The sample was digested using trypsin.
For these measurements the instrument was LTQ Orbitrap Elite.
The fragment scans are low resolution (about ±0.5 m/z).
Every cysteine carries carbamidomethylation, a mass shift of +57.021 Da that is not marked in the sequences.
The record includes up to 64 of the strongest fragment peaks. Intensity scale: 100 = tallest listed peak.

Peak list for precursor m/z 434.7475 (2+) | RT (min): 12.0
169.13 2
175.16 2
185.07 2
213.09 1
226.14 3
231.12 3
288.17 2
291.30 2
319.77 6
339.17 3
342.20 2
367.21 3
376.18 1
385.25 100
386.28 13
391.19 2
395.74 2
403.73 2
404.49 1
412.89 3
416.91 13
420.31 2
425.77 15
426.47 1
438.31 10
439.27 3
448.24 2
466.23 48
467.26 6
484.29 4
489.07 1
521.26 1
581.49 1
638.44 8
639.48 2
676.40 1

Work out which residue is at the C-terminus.
R, arginine.

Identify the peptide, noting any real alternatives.
#1 ETGPVPLR (0.99)

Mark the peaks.
y1: 175.16
b2: 231.12
y6^2: 319.77
y3 or b4: 385.25
prec-H2O^2: 425.77
b5-H2O: 466.23
y6: 638.44
y6 M+1: 639.48

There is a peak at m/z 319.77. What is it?
Ion y6^2 is the peak at m/z 319.77: the last 6 residues (GPVPLR), charge 2+.